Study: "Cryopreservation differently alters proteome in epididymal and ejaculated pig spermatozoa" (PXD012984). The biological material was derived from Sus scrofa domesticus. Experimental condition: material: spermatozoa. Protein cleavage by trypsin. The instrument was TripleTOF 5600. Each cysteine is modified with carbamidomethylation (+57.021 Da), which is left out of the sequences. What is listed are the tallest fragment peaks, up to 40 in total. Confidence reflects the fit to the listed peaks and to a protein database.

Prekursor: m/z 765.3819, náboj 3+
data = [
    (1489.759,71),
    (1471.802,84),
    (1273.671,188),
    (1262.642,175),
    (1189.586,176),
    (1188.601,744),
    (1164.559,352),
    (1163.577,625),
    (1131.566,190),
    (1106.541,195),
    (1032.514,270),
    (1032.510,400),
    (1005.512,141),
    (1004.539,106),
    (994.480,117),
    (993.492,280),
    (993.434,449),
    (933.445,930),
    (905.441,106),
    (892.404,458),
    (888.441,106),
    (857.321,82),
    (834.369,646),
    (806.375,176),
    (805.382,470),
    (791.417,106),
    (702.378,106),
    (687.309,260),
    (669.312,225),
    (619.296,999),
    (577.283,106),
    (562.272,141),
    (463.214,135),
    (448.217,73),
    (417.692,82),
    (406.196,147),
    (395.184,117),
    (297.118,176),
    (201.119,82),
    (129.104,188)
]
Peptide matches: {"DRAENTFVVVGITSWGVGCAR": 0.99}
Mods: only the fixed ones
Chemical formula: C99H156N30O31S
Calculated mass: 2293.1273 Da
Share of listed intensity explained: 64%
Stretches of unproven order: D1-T6, I12-T13, G18-R21
Ion assignments: 619.296 (y6) | 933.445 (b8) | 1188.601 (b11) | 834.369 (b7) | 1163.577 (y11) | 805.382 (y7) | 892.404 (y8) | 1032.510 (b9) | 687.309 (b6) | 1106.541 (y10) | 1131.566 (b10) | 806.375 (a7) | 1262.642 (y12) | 562.272 (y5) | 463.214 (y4) | 417.692 (b7 2+) | 1489.759 (b14)